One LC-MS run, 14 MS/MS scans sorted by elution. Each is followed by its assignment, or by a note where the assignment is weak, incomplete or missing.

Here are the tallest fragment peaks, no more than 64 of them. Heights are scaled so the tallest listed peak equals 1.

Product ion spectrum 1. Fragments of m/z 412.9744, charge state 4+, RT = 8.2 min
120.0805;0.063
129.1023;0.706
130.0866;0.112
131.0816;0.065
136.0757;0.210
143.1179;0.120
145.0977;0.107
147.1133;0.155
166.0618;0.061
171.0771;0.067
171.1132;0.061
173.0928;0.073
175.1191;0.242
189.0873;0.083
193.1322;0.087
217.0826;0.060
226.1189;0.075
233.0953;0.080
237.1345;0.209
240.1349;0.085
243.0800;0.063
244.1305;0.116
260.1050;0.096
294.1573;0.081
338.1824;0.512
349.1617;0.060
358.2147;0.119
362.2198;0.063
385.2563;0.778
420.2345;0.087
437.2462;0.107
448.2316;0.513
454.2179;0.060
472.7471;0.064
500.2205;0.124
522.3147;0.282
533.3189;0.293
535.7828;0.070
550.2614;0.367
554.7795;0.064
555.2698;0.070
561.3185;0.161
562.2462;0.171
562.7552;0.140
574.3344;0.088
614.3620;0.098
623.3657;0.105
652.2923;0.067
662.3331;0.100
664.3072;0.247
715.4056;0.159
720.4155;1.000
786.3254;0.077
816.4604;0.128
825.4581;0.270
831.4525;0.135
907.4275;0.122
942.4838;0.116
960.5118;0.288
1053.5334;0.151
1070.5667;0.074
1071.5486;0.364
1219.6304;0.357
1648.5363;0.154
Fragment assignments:
- y1-H2O, 129.1023
- y1-NH3, 130.0866
- y2++, 131.0816
- y1, 147.1133
- b2, 237.1345
- y2-NH3, 244.1305
- b3, 294.1573
- internal HGPG, 349.1617
- y3, 358.2147
- y12+++, 420.2345
- y8++, 437.2462
- b5, 448.2316
- a6, 533.3189
- y10-H2O++, 535.7828
- b6, 561.3185
- y5, 614.3620
- y6, 715.4056
- y7, 816.4604
- y9-H2O, 942.4838
- y9, 960.5118
- y10-H2O, 1070.5667
- y10-NH3, 1071.5486
Leading candidate: VHGPGIQSGTTNK[+14.0157]PNK (fairly confident, 85%)
Formula: C70H117N23O23
Bonds covered: 13 of 15
Species: Homo sapiens
Precursor neutral mass: 1647.868 Da

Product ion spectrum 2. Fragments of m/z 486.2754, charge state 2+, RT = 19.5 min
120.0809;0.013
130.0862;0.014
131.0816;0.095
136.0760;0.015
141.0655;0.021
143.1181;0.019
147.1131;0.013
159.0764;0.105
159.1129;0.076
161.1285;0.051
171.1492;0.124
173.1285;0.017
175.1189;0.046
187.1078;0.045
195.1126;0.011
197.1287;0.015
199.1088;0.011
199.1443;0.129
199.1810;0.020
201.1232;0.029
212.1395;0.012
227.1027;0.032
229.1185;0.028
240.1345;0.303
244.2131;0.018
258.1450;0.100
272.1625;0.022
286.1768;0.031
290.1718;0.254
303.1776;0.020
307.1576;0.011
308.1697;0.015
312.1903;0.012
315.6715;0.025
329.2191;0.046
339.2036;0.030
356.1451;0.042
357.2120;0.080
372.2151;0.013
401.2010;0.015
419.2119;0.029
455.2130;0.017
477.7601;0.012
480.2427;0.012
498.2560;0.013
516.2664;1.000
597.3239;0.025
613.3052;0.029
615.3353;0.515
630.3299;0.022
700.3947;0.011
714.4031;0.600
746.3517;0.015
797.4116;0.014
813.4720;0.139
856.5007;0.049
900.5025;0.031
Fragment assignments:
- a2, 131.0816
- b2-H2O, 141.0655
- y1-H2O, 143.1181
- b2, 159.0764
- internal SV-CO, 159.1129
- y1, 161.1285
- internal VV-CO, 171.1492
- internal SV, 187.1078
- internal VP, 197.1287
- internal PE-CO, 199.1088
- internal VV, 199.1443
- internal PE, 227.1027
- b3-H2O, 240.1345
- b3, 258.1450
- y2-H2O, 272.1625
- internal SVV, 286.1768
- y2, 290.1718
- y5++, 308.1697
- a4, 329.2191
- b4-H2O, 339.2036
- internal PEE, 356.1451
- b4, 357.2120
- y3-H2O, 401.2010
- y3, 419.2119
- internal VPEE, 455.2130
- prec-NH3++, 477.7601
- y4-H2O, 498.2560
- y4, 516.2664
- y5-H2O, 597.3239
- y5, 615.3353
- y6, 714.4031
- y7, 813.4720
- y8, 900.5025
Leading candidate: ASVVVPEEK[+14.0157] (tentative, 50%) or ASVVVPEE[+14.0157]K (tentative, 40%)
Species: Homo sapiens
Precursor neutral mass: 970.536 Da

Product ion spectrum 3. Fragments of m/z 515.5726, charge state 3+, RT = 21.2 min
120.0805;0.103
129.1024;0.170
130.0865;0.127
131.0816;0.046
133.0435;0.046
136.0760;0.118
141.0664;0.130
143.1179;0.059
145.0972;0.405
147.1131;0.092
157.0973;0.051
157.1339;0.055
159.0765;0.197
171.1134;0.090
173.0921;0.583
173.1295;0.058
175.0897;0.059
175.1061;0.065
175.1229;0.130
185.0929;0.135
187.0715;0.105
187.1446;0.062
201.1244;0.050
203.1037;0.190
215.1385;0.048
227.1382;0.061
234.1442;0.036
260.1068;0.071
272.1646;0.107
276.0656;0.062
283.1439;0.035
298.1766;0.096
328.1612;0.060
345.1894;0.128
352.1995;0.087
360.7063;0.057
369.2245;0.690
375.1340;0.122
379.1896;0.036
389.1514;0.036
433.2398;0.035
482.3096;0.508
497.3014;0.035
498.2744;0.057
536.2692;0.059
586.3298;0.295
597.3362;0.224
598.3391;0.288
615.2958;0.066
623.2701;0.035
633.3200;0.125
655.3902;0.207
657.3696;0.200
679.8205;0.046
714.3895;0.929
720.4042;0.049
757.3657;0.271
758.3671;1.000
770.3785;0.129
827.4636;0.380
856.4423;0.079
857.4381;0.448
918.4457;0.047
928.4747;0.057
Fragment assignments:
- y1-H2O, 129.1024
- y1-NH3, 130.0865
- y1, 147.1131
- a2, 159.0765
- y3-NH3++, 173.0921
- b2, 187.0715
- y2, 234.1442
- y4, 433.2398
- y10++, 536.2692
- y6, 633.3200
- y13++, 679.8205
- y7, 770.3785
Leading candidate: GESAEGMLHAEAQSK (fairly confident, 85%)
Formula: C62H101N19O25S
Bonds covered: 7 of 14
Species: Homo sapiens
Precursor neutral mass: 1543.696 Da
Termini: one end was not made by the enzyme

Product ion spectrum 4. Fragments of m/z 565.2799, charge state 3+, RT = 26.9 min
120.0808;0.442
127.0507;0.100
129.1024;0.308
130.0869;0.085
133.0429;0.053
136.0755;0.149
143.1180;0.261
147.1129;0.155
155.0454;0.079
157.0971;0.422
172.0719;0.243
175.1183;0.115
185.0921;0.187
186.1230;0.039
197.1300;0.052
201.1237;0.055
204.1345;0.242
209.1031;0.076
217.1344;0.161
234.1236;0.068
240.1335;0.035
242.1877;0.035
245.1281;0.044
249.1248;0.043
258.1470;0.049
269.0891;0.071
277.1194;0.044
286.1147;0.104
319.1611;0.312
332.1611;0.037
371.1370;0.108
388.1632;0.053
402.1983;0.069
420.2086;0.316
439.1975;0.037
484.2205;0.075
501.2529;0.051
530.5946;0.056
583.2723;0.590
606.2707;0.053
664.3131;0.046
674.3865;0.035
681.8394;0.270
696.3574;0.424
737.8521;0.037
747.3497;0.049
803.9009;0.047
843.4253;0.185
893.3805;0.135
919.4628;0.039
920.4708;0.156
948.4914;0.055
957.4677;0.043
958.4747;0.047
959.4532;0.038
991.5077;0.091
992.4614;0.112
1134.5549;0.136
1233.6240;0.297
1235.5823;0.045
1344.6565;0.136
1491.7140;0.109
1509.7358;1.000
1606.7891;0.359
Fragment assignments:
- immonium F, 120.0808
- y1-H2O, 129.1024
- y1-NH3, 130.0869
- immonium C(cam), 133.0429
- y1, 147.1129
- a2, 157.0971
- internal GN, 172.0719
- b2, 185.0921
- internal PF-CO, 217.1344
- internal VK[+14.0157], 242.1877
- internal PF, 245.1281
- internal FE-CO, 249.1248
- y2-NH3, 258.1470
- internal FE, 277.1194
- b3, 332.1611
- y5, 606.2707
- y12++, 681.8394
- y14++, 803.9009
- y8, 893.3805
- y10, 1134.5549
- y11, 1233.6240
- y12-H2O, 1344.6565
- y13-H2O, 1491.7140
- y13, 1509.7358
- y14, 1606.7891
Leading candidate: SPFEVK[+14.0157]VGTEC[+57.0215]GNQK (fairly confident, 90%)
Formula: C72H116N20O25S
Bonds covered: 8 of 14
Species: Homo sapiens
Precursor neutral mass: 1692.818 Da

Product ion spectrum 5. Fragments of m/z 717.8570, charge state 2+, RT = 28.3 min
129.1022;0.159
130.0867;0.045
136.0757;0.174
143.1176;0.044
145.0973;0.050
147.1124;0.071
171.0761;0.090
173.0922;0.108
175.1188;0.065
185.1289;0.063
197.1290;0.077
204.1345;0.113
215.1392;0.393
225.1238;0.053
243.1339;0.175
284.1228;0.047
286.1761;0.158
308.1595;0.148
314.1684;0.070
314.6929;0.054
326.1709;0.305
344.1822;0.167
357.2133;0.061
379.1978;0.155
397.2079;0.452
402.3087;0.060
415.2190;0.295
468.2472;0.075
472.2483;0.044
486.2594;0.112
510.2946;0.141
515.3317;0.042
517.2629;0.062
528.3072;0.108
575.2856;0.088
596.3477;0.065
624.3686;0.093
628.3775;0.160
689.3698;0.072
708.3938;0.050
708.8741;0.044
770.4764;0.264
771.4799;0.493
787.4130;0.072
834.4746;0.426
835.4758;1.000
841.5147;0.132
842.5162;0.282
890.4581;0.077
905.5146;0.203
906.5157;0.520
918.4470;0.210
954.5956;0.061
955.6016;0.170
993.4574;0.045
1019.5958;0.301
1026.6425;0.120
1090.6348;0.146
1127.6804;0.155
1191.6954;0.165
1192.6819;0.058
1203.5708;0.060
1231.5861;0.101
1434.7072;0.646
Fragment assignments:
- y1-H2O, 129.1022
- y1-NH3, 130.0867
- y1, 147.1124
- y2, 204.1345
- b4, 472.2483
- y5, 517.2629
- b7, 787.4130
- a8, 890.4581
- b8, 918.4470
- b11, 1231.5861
- prec, 1434.7072
Leading candidate: ISN[+0.9840]RPAFMPSEGK (doubtful, 35%) or LSN[+0.9840]RPAFMPSEGK (doubtful, 35%)
Precursor neutral mass: 1433.699 Da

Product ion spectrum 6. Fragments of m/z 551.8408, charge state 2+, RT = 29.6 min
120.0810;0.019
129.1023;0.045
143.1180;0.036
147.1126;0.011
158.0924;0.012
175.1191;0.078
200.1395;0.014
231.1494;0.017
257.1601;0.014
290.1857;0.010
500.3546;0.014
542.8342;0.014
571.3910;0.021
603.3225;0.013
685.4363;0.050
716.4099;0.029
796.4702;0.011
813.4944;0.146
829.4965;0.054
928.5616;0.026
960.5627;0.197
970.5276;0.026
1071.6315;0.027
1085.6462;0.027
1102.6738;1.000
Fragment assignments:
- y1-NH3, 158.0924
- y1, 175.1191
- y2-NH3, 257.1601
- y4, 500.3546
- prec-H2O++, 542.8342
- b5, 603.3225
- b6, 716.4099
- b7, 829.4965
- b8, 928.5616
- prec, 1102.6738
Leading candidate: HPPEK[+14.0157]LLVR (doubtful, 30%) or HPPE[+14.0157]KLLVR (doubtful, 10%)
Precursor neutral mass: 1101.667 Da

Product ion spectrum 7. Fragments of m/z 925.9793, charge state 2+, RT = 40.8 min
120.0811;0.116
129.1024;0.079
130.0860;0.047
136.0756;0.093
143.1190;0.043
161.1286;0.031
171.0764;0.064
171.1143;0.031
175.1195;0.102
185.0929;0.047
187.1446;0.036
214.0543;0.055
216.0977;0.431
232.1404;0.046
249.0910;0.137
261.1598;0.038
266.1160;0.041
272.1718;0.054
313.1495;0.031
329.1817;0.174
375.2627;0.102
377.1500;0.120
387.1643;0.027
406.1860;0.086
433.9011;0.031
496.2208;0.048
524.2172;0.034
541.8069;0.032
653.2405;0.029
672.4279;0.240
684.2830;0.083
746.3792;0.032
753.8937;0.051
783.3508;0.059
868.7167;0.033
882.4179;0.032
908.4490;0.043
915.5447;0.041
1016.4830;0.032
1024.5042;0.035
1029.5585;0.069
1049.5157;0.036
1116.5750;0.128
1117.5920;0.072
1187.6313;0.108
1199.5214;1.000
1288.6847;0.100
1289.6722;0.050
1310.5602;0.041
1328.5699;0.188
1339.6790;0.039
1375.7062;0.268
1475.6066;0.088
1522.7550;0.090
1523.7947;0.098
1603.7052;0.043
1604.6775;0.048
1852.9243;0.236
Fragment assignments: no assignments
Leading candidate: unassigned
Precursor neutral mass: 1849.944 Da

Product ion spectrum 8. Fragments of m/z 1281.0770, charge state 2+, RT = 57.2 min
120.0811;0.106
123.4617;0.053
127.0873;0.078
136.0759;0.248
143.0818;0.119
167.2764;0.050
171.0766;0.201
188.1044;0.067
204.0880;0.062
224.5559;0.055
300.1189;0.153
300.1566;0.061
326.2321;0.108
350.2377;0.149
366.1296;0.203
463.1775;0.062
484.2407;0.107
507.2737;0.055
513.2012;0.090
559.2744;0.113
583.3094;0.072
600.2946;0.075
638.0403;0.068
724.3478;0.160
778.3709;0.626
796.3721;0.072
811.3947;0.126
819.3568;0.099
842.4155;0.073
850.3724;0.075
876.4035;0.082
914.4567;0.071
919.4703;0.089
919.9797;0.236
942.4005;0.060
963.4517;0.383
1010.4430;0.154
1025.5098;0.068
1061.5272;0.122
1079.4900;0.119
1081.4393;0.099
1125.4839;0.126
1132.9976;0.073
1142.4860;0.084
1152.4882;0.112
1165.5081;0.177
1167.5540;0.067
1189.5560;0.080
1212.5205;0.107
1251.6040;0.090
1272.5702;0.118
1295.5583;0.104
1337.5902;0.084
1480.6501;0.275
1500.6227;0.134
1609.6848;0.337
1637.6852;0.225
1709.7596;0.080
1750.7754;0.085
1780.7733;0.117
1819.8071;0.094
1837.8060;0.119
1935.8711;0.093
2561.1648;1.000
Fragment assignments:
- immonium F, 120.0811
- immonium Y, 136.0759
- b3, 366.1296
- b4, 513.2012
- internal PSSSSL, 559.2744
- y7, 724.3478
- y8, 811.3947
- b14++, 819.3568
- b7, 850.3724
- y10, 1061.5272
- b9, 1081.4393
- b21-H2O++, 1132.9976
- b10, 1152.4882
- prec-NH3++, 1272.5702
- b13, 1500.6227
- a14, 1609.6848
- b14, 1637.6852
- b15, 1750.7754
- b16-H2O, 1819.8071
- b16, 1837.8060
- y18, 1935.8711
Leading candidate: SYDFISHC[+57.0215]AAQGYHISPSSSSLF (fairly confident, 90%)
Formula: C114H161N29O37S
Bonds covered: 10 of 22
Species: Homo sapiens
Precursor neutral mass: 2560.139 Da
Termini: one end was not made by the enzyme

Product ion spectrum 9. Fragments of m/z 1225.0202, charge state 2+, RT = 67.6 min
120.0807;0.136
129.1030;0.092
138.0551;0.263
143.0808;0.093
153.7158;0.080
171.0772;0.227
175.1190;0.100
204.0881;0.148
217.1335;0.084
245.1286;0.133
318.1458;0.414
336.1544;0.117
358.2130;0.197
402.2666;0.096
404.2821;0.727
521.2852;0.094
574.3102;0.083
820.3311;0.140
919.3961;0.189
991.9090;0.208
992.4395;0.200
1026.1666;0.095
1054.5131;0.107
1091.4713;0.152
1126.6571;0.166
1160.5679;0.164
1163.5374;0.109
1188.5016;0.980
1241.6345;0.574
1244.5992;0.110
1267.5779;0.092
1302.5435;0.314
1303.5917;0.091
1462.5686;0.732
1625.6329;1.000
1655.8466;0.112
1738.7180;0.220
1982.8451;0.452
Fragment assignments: no assignments
Leading candidate: no peptide assigned
Precursor neutral mass: 2448.026 Da

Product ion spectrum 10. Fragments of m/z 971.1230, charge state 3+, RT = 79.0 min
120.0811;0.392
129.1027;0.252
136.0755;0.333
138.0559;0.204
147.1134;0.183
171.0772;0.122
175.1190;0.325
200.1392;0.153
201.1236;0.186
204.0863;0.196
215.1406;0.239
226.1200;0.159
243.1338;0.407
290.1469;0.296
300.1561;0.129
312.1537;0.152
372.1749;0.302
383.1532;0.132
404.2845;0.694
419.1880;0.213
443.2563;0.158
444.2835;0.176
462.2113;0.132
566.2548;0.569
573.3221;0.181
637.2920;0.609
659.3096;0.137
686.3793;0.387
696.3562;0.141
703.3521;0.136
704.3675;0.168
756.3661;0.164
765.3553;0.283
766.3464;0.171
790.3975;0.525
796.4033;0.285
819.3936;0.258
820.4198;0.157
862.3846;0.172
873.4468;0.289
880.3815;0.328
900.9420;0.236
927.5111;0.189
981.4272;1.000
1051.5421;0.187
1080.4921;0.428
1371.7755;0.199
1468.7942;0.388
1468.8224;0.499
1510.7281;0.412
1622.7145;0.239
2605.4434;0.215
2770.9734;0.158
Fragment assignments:
- immonium F, 120.0811
- y1, 175.1190
- internal SL, 201.1236
- a2, 215.1406
- b2, 243.1338
- y2, 290.1469
- b3, 372.1749
- y3, 419.1880
- y4, 566.2548
- y5, 637.2920
- y6, 765.3553
- b7-H2O, 796.4033
- y7-H2O, 862.3846
- y7, 880.3815
- b8, 927.5111
- y8, 981.4272
- y9, 1080.4921
Leading candidate: LQ[+0.9840]ELESLIANLGTGDEM[+15.9949]VTDQAFEDR (fairly confident, 85%)
Formula: C122H195N31O49S
Bonds covered: 12 of 25
Species: Homo sapiens
Precursor neutral mass: 2910.347 Da

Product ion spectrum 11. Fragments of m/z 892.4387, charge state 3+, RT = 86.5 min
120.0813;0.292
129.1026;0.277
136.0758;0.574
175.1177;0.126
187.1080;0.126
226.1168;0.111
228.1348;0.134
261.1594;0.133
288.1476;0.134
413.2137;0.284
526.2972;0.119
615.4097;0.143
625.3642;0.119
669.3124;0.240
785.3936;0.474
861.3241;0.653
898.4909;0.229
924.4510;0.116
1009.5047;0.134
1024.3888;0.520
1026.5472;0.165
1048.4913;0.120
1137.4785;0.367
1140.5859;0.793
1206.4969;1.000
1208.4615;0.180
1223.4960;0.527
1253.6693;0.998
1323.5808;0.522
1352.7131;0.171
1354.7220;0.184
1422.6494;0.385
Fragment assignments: no assignments
Leading candidate: unknown
Precursor neutral mass: 2674.294 Da

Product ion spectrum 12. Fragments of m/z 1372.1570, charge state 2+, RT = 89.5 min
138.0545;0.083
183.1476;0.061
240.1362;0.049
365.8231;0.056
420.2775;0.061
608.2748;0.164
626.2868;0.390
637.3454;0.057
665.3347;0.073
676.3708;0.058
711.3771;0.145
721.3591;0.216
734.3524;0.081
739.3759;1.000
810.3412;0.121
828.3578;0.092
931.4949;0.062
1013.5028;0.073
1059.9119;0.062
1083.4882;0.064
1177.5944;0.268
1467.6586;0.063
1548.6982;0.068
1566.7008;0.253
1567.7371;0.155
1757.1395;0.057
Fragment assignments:
- b6-H2O, 608.2748
- b6, 626.2868
- a7, 711.3771
- b7-H2O, 721.3591
- b7, 739.3759
- b10, 1083.4882
- y10, 1177.5944
- b14, 1467.6586
- b15-H2O, 1548.6982
- b15, 1566.7008
Leading candidate: HSQTTAIPSC[+57.0215]PEGTVPLYSGFSFLF (tentative, 60%)
Precursor neutral mass: 2742.299 Da

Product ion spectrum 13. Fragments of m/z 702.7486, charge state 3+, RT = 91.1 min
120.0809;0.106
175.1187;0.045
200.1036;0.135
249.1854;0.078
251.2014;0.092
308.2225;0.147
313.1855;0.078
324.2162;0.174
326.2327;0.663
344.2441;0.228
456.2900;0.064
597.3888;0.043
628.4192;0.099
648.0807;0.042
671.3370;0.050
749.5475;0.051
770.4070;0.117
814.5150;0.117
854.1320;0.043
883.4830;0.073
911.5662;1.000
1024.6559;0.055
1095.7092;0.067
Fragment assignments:
- y1, 175.1187
- b2, 200.1036
- internal IQA, 313.1855
- y8++, 456.2900
- y5, 628.4192
- b7, 671.3370
- b8, 770.4070
- y7, 814.5150
- b9, 883.4830
- y8, 911.5662
- y9, 1024.6559
- y10, 1095.7092
Leading candidate: AQASAQ[+0.9840]LVIQALPSVLINIR (fairly confident, 90%)
Formula: C94H164N26O28
Bonds covered: 10 of 19
Species: Homo sapiens
Precursor neutral mass: 2105.224 Da

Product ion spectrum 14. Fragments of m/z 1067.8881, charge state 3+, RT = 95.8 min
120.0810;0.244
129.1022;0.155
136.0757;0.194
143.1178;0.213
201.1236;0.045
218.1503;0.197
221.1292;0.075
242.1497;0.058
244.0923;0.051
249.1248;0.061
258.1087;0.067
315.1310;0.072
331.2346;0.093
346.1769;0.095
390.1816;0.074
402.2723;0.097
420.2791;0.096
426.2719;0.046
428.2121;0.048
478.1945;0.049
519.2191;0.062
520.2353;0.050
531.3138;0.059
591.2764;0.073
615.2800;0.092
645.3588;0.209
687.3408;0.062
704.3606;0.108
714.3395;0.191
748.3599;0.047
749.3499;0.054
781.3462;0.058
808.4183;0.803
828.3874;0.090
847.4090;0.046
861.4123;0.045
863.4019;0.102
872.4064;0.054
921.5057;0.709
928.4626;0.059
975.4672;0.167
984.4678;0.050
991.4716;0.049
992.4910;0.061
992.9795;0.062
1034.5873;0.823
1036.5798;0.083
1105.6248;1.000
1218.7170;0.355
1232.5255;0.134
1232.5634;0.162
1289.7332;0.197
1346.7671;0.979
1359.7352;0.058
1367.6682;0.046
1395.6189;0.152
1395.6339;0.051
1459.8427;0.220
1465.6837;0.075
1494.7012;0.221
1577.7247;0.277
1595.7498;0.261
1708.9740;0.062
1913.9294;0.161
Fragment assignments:
- immonium F, 120.0810
- immonium Y, 136.0757
- y2-NH3, 201.1236
- y2, 218.1503
- internal TF-CO, 221.1292
- internal LGA, 242.1497
- internal DQ, 244.0923
- internal TF, 249.1248
- internal QE, 258.1087
- internal NEA, 315.1310
- y3, 331.2346
- y4, 402.2723
- internal NEAL, 428.2121
- internal YNEA, 478.1945
- internal NFQE, 519.2191
- y5, 531.3138
- b5, 615.2800
- y6, 645.3588
- b6, 714.3395
- y7, 808.4183
- b7, 828.3874
- b14-NH3++, 863.4019
- y8, 921.5057
- b15++, 928.4626
- b8, 975.4672
- b17++, 992.4910
- y9, 1034.5873
- y10, 1105.6248
- y11, 1218.7170
- b10, 1232.5634
- y12, 1289.7332
- y13, 1346.7671
- b11, 1395.6189
- y14, 1459.8427
- b12, 1494.7012
- b13-H2O, 1577.7247
- b13, 1595.7498
Leading candidate: NKDQEVNFQEYVTFLGALALIYNEALK[+14.0157]G (fairly confident, 85%)
Formula: C147H225N35O45
Bonds covered: 21 of 27
Species: Homo sapiens
Precursor neutral mass: 3200.642 Da

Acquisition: Sample organism: Homo sapiens. Recorded for this sample: material: laser-microdissected glomeruli (FFPE kidney biopsy). The protein sample was treated with trypsin for digestion.